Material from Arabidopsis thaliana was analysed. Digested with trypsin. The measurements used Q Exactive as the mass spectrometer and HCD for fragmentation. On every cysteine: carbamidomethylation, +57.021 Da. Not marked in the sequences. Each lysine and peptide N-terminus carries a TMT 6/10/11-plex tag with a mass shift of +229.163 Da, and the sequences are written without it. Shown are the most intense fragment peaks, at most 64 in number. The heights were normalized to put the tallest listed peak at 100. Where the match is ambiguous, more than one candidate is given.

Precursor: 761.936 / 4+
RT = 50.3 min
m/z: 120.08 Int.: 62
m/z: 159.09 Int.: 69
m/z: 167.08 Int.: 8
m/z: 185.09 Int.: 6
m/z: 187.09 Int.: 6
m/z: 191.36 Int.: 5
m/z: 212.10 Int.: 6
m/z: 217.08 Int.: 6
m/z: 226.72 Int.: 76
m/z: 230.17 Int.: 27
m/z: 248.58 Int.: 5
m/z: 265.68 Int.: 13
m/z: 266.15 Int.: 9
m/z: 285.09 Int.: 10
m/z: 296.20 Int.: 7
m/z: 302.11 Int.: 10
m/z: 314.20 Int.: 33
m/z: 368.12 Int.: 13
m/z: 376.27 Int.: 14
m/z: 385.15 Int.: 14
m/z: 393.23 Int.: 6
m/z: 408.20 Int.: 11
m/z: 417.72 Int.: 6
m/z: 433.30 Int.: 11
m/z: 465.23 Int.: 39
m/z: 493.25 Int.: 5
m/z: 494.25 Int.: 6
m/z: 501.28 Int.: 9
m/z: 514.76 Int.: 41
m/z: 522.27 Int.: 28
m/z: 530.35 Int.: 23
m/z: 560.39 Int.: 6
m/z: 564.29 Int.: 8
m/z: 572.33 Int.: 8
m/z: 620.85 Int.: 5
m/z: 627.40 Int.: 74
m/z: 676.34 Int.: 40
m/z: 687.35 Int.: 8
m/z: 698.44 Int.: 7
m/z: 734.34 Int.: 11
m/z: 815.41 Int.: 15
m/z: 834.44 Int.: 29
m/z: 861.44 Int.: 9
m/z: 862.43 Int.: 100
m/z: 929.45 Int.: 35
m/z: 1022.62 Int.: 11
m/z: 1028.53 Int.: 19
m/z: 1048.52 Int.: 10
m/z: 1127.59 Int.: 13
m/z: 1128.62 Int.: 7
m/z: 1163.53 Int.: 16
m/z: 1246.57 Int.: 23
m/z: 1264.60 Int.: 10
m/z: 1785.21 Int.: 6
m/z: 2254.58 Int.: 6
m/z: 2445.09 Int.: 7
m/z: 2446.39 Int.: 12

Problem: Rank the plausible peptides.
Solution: GVDADQNVVLISVPSVLSPNLAPPGK, probability 0.99

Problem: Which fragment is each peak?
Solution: 230.17: whole tag; 265.68: y3++; 266.15: APP internal; 314.20: y4++; 376.27: y1; 433.30: y2; 501.28: b3; 530.35: y3; 572.33: b4; 627.40: y4; 687.35: b5; 698.44: y5; 815.41: b6; 929.45: b7; 1022.62: y8; 1028.53: b8; 1127.59: b9

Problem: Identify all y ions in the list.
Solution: y1, y2, y3, y4, y5 and y8.